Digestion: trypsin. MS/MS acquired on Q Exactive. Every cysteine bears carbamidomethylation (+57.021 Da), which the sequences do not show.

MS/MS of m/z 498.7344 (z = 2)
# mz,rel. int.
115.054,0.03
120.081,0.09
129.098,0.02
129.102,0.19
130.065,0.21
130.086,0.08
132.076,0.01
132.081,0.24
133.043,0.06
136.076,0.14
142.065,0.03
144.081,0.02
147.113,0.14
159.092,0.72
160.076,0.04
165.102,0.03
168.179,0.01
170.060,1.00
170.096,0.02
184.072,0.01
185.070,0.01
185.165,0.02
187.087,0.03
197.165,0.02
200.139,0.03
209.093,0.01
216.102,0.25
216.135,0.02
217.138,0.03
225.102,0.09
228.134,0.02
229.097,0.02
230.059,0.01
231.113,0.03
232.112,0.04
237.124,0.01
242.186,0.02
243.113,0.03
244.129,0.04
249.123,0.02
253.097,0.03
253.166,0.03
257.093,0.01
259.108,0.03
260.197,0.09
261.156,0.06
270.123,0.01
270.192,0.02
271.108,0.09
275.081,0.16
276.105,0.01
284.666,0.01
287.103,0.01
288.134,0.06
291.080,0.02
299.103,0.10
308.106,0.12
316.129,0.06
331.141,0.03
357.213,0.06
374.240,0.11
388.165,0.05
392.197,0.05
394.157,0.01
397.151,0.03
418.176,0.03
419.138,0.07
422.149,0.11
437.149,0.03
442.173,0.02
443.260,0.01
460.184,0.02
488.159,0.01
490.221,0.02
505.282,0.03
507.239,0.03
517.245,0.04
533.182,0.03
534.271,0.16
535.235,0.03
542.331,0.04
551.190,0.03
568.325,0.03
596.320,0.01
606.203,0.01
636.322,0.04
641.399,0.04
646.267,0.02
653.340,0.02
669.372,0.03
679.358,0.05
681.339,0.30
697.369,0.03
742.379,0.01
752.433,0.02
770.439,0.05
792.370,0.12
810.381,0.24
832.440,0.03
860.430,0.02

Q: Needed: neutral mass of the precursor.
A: 995.454 Da. Working: subtract the proton mass 1.00728 from the m/z, then multiply by 2.

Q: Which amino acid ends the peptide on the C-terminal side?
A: Lysine, i.e. K.

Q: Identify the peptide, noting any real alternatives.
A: WEFCNLK
Match confidence: very high, 99%
Close rivals: none close

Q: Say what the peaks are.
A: imm(W) = 159.092; y5 = 681.339; y6 = 810.381; y1-H2O = 129.102; y4 = 534.271; y1 = 147.113; y6-H2O = 792.370; internal FCN = 422.149; y3 = 374.240; imm(F) = 120.081; y2 = 260.197; y1-NH3 = 130.086; internal EFC-H2O = 419.138; b2 = 316.129; a2 = 288.134; y3-NH3 = 357.213; imm(C(cam)) = 133.043; internal CNL = 388.165; y4-NH3 = 517.245; internal FCNL = 535.235; internal EFC = 437.149; internal EFCN = 551.190; precursor-NH3^2 = 490.221; y2-H2O = 242.186
Looks chimeric with: IRYYTYMIMNK, 3+, precursor 499.25. Ions: y2 = 261.156; b2 = 270.192; y3 = 392.197; y4 = 505.282; b4 = 596.320; y5 = 636.322; b5 = 697.369; b6 = 860.430